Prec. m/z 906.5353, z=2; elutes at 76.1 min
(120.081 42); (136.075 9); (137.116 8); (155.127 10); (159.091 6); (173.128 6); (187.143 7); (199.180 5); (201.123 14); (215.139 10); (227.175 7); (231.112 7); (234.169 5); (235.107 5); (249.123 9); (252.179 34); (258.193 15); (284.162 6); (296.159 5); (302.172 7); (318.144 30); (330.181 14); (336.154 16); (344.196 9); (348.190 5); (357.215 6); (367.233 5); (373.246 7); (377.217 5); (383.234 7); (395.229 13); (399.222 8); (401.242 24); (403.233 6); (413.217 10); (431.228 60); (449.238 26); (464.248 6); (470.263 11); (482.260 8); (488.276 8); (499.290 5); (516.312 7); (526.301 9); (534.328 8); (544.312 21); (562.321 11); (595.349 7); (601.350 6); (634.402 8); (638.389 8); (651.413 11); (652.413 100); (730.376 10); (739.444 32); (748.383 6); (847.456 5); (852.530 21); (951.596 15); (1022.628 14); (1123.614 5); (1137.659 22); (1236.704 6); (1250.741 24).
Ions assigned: nothing assigned
Candidates: no reliable match

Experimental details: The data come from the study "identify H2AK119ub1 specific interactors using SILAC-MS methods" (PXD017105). The sample was obtained from Homo sapiens. SILAC-labelled 293T nuclear extract; pull-down with biotinylated H2A or H2AK119ub1 mononucleosomes on streptavidin beads; light and heavy eluates combined, in-gel digested; nano-LC-MS/MS on Easy nLC 1000 with Q Exactive. For digestion, trypsin was used. Mass spectrometer: Q Exactive. Fragmentation method: HCD.